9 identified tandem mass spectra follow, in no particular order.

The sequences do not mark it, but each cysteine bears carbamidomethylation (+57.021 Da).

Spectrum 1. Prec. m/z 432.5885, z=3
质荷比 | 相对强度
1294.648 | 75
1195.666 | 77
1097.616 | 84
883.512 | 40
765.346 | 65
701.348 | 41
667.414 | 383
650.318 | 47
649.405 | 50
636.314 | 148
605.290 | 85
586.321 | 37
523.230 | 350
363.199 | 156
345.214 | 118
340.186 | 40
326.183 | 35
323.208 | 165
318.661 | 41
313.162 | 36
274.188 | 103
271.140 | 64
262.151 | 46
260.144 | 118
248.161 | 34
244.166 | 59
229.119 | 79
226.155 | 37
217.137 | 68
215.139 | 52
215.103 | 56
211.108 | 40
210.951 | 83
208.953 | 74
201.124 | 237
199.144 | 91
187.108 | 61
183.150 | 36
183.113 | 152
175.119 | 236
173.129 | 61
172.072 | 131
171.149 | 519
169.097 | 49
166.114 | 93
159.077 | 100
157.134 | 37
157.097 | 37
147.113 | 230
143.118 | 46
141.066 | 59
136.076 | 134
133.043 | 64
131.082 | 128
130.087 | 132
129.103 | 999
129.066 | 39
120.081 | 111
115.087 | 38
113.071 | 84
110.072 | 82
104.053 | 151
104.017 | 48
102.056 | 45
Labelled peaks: immonium M 104.053, y1-18 129.103, y1-17 130.087, y1 147.113, a2 171.149, b2 199.144, y2 248.161, internal VGN 271.140, internal KPP 323.208, y3 345.214, y6-18 649.405, y6 667.414, y10 1097.616
Interpretation: VVGNMKPPKPTK
Conf.: good
Modifications: none; Theoretical neutral mass: 1294.7431 Da; Precursor error: +0.4 ppm; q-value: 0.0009

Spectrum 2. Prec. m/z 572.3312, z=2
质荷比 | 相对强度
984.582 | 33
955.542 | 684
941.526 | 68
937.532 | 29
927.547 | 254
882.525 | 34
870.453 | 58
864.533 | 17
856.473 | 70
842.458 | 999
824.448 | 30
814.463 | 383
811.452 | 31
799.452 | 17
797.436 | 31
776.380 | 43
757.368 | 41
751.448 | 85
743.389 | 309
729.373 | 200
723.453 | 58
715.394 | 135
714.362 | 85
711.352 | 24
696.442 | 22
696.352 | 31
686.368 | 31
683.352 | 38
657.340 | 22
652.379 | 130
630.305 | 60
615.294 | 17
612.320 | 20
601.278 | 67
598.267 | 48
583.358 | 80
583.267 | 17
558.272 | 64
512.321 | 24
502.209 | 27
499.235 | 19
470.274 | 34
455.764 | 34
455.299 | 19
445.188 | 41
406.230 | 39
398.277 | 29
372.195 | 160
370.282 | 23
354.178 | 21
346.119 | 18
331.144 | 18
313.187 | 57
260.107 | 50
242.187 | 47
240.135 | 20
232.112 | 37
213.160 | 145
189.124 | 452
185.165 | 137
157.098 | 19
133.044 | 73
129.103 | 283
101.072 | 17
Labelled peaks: internal GV-28 129.103, immonium C(cam) 133.044, internal GV 157.098, internal VL-28 185.165, y2 189.124, internal VL 213.160, internal CV-28 232.112, b2 242.187, internal CV 260.107, internal ACV 331.144, internal GGAC 346.119, a4 370.282, b8(2+) 372.195, b4 398.277, b5 455.299, b6 512.321, b7 583.358, a8 715.394, b8 743.389, a9 814.463, b9-18 824.448, b9 842.458, a10 927.547, b10-18 937.532, b10 955.542
Interpretation: IKGVGGACVLVA
Conf.: firm
Modifications: only the fixed ones; Theoretical neutral mass: 1142.6482 Da; Precursor error: -0.3 ppm; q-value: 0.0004

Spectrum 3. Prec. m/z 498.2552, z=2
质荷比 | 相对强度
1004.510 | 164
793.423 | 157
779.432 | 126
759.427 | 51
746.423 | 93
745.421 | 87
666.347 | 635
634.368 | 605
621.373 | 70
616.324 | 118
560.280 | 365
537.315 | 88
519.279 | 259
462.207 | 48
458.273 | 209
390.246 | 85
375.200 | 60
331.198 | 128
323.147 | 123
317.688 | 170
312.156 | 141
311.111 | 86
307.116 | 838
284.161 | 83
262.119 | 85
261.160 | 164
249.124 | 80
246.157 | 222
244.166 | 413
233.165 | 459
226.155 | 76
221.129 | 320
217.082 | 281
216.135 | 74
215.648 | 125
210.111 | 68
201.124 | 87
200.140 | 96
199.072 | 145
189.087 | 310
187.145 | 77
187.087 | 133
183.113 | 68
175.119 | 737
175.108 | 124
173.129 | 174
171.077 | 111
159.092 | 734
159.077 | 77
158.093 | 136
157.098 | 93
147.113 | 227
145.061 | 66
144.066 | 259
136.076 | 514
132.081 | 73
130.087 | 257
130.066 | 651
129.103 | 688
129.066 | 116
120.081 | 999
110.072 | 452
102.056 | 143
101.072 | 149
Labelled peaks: immonium F 120.081, y1-18 129.103, y1-17 130.087, y1 147.113, a2 189.087, b2-18 199.072, b2 217.082, y2-18 226.155, y2 244.166, b3-18 312.156, y3 331.198, y5 519.279, y6 666.347, y7 779.432
Interpretation: DTIFSTSPK
Conf.: firm
Modifications: none; Theoretical neutral mass: 994.4971 Da; Precursor error: -1.3 ppm; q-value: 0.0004

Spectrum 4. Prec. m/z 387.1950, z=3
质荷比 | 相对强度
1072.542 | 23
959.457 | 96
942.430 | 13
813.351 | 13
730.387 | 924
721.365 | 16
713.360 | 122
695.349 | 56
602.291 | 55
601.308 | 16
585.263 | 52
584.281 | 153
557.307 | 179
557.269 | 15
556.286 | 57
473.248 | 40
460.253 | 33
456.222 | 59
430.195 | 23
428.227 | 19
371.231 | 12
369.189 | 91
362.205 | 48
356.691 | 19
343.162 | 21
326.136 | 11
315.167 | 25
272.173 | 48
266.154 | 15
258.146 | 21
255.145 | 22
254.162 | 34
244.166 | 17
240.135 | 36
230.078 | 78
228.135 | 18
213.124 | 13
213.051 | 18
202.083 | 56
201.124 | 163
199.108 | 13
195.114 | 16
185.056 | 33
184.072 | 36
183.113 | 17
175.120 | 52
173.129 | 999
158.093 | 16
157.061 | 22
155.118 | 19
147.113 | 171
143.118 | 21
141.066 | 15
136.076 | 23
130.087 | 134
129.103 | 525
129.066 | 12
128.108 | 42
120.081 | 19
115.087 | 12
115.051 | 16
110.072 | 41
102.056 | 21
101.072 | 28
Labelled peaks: immonium Q 101.072, y1-18 129.103, y1-17 130.087, y1 147.113, a2 173.129, b2-18 183.113, b2 201.124, internal ND-28 202.083, internal LN 228.135, internal ND 230.078, internal PR 254.162, y2-17 258.146, b3 315.167, internal LND 343.162, y6-18(2+) 356.691, y3 362.205, internal DPR 369.189, b4 430.195, internal PRDS 456.222, internal PRDSQ 584.281, y6-17 713.360, y6 730.387, y8-17 942.430, y8 959.457, y9 1072.542
Interpretation: SLNDPRDSQK
Conf.: firm
Modifications: none; Theoretical neutral mass: 1158.5629 Da; Precursor error: +0.2 ppm; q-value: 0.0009

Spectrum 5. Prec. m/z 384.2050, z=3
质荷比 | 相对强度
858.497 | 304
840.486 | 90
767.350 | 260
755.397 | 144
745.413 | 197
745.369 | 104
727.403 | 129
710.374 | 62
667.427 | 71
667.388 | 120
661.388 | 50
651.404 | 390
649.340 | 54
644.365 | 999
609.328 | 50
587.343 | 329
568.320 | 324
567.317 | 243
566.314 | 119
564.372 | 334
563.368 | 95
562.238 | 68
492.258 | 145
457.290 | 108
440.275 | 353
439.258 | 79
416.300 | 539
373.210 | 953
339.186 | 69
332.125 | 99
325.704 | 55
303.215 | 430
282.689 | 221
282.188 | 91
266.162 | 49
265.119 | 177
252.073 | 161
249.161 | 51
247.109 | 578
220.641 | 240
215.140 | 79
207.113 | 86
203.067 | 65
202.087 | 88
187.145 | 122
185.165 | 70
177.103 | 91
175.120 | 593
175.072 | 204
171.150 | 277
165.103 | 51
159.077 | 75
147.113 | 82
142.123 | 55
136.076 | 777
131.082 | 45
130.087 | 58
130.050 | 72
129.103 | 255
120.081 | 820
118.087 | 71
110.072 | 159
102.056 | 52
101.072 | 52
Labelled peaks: a1 102.056, immonium H 110.072, immonium F 120.081, internal TG-28 131.082, immonium Y 136.076, internal TG 159.077, y1 175.120, internal LT-28 187.145, internal LT 215.140, y3(2+) 220.641, a2 265.119, internal HK 266.162, y2 303.215, y6(2+) 373.210, y3 440.275, y4 587.343, y5 644.365, y6-18 727.403, y6 745.413, y7-18 840.486, y7 858.497
Interpretation: EYLTGFHKR
Conf.: firm
Modifications: none; Theoretical neutral mass: 1149.5931 Da; Precursor error: +0.1 ppm; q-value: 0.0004

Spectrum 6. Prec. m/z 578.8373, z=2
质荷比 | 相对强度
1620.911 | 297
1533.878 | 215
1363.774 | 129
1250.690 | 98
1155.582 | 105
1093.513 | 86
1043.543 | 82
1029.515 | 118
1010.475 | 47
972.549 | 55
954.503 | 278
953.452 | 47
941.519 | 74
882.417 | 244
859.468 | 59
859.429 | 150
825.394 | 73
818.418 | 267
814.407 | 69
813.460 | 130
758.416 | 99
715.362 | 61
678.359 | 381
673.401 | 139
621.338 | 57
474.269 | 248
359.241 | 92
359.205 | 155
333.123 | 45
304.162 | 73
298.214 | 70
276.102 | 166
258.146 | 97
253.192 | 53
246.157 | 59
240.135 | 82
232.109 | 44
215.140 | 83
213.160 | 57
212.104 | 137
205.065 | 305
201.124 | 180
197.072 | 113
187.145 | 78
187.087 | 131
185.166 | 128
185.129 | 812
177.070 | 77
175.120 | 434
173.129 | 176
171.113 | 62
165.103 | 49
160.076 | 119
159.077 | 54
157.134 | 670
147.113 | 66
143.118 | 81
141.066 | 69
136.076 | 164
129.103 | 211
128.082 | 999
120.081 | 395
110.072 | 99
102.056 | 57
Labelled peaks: a2 157.134, y1 175.120, b2 185.129, y2 246.157, b3 298.214, y3 359.241, y6 673.401, y8 859.468, y9 972.549
Interpretation: IALADNSLIAR
Conf.: firm
Modifications: none; Theoretical neutral mass: 1155.6612 Da; Precursor error: -1.0 ppm; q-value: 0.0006

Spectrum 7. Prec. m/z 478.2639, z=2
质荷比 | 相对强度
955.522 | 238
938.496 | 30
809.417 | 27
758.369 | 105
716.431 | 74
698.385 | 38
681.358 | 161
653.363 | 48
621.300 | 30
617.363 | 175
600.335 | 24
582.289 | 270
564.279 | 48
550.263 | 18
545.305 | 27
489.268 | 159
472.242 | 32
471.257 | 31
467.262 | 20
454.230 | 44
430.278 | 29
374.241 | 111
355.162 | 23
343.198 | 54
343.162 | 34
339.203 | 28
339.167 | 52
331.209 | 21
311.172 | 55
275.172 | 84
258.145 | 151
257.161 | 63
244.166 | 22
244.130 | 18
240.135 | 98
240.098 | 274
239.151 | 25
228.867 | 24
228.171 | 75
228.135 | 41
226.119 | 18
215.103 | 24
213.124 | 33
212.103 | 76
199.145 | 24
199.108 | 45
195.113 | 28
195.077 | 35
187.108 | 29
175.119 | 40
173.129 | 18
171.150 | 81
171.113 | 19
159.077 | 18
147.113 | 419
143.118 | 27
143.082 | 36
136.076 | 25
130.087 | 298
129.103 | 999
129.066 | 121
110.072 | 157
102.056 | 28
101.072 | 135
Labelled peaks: immonium Q 101.072, y1-18 129.103, y1-17 130.087, y1 147.113, internal DV-28 187.108, a2 212.103, internal DV 215.103, internal QV 228.135, internal VK 228.171, b2 240.098, internal KD 244.130, y2-18 257.161, y2-17 258.145, y2 275.172, a3 311.172, b3 339.167, internal DVQ 343.162, internal VKD 343.198, y3 374.241, b4 467.262, y4-18 471.257, y4-17 472.242, y4 489.268, b5-18 564.279, b5 582.289, y5-17 600.335, y5 617.363, a6 653.363, b6 681.358, y6 716.431, b7 809.417, parent 955.522
Interpretation: [Gln->pyro-Glu]-QQVKDVQK
Conf.: firm
Modifications: cyclisation to pyroglutamate on the N-terminus; Theoretical neutral mass: 954.5134 Da; Precursor error: -0.2 ppm; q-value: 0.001

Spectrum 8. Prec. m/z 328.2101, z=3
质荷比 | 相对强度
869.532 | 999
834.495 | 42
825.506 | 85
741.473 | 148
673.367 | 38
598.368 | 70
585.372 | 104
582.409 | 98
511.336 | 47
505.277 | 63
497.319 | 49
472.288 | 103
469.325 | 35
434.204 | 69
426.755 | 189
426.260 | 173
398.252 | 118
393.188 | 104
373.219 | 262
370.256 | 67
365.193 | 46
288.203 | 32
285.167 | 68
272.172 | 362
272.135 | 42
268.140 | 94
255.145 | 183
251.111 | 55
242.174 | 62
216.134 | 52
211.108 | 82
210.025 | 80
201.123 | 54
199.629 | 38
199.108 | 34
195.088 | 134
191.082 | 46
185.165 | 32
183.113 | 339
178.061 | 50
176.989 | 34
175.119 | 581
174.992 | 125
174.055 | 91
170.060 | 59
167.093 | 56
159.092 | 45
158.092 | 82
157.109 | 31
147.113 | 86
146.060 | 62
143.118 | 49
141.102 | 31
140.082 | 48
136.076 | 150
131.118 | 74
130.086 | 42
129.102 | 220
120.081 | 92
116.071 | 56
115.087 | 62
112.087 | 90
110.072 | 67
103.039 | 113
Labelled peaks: immonium R-17 112.087, y1-18 157.109, y1-17 158.092, y1 175.119, internal VT-18 183.113, internal TP 199.108, b3(2+) 199.629, internal VT 201.123, y2-17 255.145, y2 272.172, internal QR 285.167, a3 370.256, y3 373.219, b3 398.252, y7-18(2+) 426.260, y7-17(2+) 426.755, y4 472.288, internal QRLV 497.319, b4 511.336, y5 585.372, y6 741.473, y7 869.532
Interpretation: IQRLVTPR
Conf.: firm
Modifications: none; Theoretical neutral mass: 981.6083 Da; Precursor error: +0.1 ppm; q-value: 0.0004

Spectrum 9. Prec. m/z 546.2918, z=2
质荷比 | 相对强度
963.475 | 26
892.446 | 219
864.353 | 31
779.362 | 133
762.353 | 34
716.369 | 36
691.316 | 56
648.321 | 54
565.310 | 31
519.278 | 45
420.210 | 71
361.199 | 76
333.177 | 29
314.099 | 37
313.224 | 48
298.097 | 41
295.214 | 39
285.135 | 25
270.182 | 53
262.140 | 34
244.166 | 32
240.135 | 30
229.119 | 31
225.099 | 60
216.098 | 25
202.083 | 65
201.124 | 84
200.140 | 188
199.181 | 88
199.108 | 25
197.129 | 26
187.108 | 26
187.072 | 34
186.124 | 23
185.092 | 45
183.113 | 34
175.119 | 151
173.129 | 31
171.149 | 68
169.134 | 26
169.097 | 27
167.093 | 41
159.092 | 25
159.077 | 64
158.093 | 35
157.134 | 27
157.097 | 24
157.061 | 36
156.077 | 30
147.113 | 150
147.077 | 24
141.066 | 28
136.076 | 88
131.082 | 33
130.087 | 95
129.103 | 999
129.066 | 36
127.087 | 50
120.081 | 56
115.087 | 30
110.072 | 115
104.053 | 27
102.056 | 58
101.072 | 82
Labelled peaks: immonium E 102.056, immonium M 104.053, y1-18 129.103, y1-17 130.087, y1 147.113, b2-17 183.113, b2 200.140, y2 262.140, b3-18 295.214, b3 313.224, y3 333.177, y4 420.210, y5 519.278, y6 648.321, y7 779.362, y8 892.446
Interpretation: AKLMEVSADK
Conf.: firm
Modifications: none; Theoretical neutral mass: 1090.5692 Da; Precursor error: -0.2 ppm; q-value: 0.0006

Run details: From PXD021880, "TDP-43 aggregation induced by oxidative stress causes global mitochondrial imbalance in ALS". The sample is from Mus musculus. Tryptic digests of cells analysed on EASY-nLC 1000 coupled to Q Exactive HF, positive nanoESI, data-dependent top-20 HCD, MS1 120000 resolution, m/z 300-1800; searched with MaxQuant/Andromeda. Peptides were produced with trypsin as the protease. The experiment used Q Exactive HF as its mass spectrometer. These are deconvoluted peaks, so an ion of higher charge, the precursor included, can appear at its 1+ m/z.